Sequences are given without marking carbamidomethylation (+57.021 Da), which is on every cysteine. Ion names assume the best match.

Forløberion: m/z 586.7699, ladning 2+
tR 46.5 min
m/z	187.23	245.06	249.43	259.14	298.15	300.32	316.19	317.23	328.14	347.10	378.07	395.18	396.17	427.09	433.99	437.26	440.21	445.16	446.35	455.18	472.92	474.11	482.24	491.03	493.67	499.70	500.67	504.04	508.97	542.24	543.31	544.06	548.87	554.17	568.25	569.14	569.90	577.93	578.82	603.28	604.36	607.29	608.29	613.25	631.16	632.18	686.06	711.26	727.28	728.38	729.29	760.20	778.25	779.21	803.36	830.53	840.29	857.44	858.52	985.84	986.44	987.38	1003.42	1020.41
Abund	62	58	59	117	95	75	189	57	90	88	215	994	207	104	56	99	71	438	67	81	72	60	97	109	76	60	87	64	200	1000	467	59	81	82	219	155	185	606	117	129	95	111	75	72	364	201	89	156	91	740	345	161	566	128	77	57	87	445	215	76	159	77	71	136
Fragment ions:
- y3 +NQK[+6.0201], 395.18
- y4 +F, 542.24
- y5 +W, 728.38
- y6 +E, 857.44
- y7 +E, 986.44
- y7++, 493.67
- b2 +DA, 187.23
- b3 +E, 316.19
- b4 +E, 445.16
- b5 +W, 631.16
- b6 +F, 778.25
- b8 +NQ, 1020.41
- b3-H2O, 298.15
- b4-H2O, 427.09
- b5-H2O, 613.25
- b6-H2O, 760.20
- b8-NH3, 1003.42
- a5, 603.28
- prec-H2O++, 577.93
- y3 13C, 396.17
- b4 13C, 446.35
- y4 13C, 543.31
- y5 13C, 729.29
- b6 13C, 779.21
- y6 13C, 858.52
- y7 13C, 987.38
Hits:
* DAEEWFNQK[+6.0201]	confident
Formula: C46[13C]6H71N13O18; Cleavages seen: 6 of 8; Species: Mus musculus; Residues the ladder does not order: D1-A2, N7-Q8

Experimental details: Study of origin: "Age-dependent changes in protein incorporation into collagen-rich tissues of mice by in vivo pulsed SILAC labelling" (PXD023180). Sample species: Mus musculus. The sample was digested using trypsin. Fragmentation by CID. Fragment masses are of low resolution, good to about 0.5 m/z.